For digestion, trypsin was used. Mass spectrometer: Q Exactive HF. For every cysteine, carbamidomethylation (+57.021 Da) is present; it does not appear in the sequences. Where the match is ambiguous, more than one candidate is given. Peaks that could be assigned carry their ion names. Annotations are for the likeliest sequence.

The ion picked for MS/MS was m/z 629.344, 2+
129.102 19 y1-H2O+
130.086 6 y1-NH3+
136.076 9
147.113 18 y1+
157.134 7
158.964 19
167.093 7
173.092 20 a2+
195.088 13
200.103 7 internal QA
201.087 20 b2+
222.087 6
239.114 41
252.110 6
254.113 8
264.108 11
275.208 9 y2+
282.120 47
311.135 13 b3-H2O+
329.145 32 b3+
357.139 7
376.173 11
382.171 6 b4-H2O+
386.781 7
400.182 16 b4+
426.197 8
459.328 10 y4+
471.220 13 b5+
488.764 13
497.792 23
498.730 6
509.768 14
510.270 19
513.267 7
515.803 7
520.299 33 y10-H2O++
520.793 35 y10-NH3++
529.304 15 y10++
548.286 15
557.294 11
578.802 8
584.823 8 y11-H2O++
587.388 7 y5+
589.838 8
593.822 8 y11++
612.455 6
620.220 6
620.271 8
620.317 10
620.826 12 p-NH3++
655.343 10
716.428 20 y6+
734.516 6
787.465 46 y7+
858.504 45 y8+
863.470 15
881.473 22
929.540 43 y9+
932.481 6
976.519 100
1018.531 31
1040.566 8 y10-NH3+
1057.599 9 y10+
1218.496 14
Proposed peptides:
1. AEQAAAEQALKK, 99%
Elemental formula: C53H92N16O19
Calculated monoisotopic mass: 1256.6725 Da
Explained intensity: 45%
Cleavages seen: 10 of 11
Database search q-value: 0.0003
Neutral mass: 1256.673 Da
Order not fixed by the main ion series: A9-L10